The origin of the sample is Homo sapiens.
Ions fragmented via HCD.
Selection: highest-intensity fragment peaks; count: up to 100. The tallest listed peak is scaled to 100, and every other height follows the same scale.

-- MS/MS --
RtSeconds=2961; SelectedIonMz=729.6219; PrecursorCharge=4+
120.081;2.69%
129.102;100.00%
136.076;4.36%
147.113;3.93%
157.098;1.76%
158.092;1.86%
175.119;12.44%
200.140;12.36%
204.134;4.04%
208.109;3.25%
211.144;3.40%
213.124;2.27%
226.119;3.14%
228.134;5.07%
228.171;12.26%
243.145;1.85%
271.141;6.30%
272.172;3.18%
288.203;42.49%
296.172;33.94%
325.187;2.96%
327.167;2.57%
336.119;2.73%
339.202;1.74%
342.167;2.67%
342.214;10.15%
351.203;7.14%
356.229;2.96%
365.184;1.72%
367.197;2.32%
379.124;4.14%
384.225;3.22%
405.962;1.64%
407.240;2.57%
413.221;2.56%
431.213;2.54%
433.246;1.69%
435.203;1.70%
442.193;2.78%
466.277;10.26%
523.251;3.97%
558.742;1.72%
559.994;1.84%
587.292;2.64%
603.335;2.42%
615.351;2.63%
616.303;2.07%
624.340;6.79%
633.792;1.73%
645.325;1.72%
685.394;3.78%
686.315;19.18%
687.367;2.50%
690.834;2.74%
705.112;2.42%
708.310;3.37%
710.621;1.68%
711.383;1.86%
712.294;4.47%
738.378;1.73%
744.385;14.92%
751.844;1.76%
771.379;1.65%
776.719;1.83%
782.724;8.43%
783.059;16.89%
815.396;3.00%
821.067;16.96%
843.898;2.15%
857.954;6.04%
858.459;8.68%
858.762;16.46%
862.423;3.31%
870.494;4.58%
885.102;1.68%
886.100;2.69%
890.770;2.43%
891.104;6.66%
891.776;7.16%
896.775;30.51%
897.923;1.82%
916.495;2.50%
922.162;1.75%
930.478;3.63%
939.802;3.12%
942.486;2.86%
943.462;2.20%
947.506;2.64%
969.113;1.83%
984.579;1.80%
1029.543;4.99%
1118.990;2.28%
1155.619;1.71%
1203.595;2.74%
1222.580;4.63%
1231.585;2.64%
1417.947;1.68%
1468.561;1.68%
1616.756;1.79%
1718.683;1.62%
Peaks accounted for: y1 (175.119) | y2 (272.172) | y4++ (296.172) | y8 (947.506) | y15++ (857.954) | y16+++ (624.340) | y20+++ (744.385) | y21+++ (782.724) | y22+++ (821.067) | y23+++ (858.762) | y24+++ (896.775) | b2 (228.171) | b3 (342.214) | y1-NH3 (158.092) | y7-H2O (858.459) | y8-NH3 (930.478) | y9-NH3 (1029.543) | y22-NH3++ (1222.580) | b2-NH3 (211.144) | b3-NH3 (325.187) | VAG internal (228.134) | KNI internal (356.229) | immonium Y (136.076) | y21+++ isotope (783.059)
Suggested sequence: VKNIDDGTSDRPYSHALVAGIDRYPR
Match probability: 0.90
Elemental formula: C126H199N39O41 | Theoretical neutral mass: 2914.4686 Da | Cleavages seen: 11 of 25 | From protein: Large ribosomal subunit protein eL27 (RPL27, P61353) | Protein's organism: Homo sapiens | Observed mass: 2914.458 Da | Stretches of unproven order: V1-K2, G7-D10, P12-V18, A19-D22, R23-Y24